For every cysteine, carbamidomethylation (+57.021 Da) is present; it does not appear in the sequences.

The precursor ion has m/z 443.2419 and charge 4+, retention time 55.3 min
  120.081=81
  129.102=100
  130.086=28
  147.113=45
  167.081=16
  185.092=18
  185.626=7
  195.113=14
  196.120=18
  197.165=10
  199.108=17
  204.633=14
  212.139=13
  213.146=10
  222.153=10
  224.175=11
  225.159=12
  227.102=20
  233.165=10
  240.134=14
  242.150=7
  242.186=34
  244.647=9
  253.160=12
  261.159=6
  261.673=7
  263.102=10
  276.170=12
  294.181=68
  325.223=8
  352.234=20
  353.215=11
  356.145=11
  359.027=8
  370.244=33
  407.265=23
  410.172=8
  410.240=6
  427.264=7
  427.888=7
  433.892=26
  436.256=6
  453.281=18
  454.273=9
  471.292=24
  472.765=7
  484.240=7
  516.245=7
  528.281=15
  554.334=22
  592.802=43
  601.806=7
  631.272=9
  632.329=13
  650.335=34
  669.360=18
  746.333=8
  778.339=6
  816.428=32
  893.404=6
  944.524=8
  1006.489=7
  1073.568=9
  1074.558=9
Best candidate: KLQTPEEKFDFLFK (confidence 99%)
PTMs: none
Formula: C85H128N18O23
Calculated monoisotopic mass: 1768.9400 Da
Species: Homo sapiens
Observed mass: 1768.938 Da
Residues whose order the peaks leave open: K1-L2
Annotation:
y1-H2O: 129.102
immonium F: 120.081
y2: 294.181
y1: 147.113
y9-H2O++: 592.802
b2: 242.186
y10++: 650.335
b3: 370.244
y6: 816.428
y1-NH3: 130.086
y10+++: 433.892
b4: 471.292
y3: 407.265
y4: 554.334
int(PE): 227.102
b3-H2O: 352.234
y5: 669.360
b4-H2O: 453.281
int(TP): 199.108
y8-H2O++: 528.281
b2-NH3: 225.159
y2-H2O: 276.170
b3-NH3: 353.215
int(PEE): 356.145
b2-H2O: 224.175
int(FD): 263.102
int(FL-CO): 233.165
y8: 1073.568
int(FDF): 410.172
y7: 944.524
int(PEEKFD): 746.333
y7++: 472.765
int(PEEK): 484.240
int(LQ): 242.150
b3++: 185.626
y9++: 601.806
int(FL): 261.159

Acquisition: The sample under study is from Homo sapiens. The peptide ions were fragmented by HCD.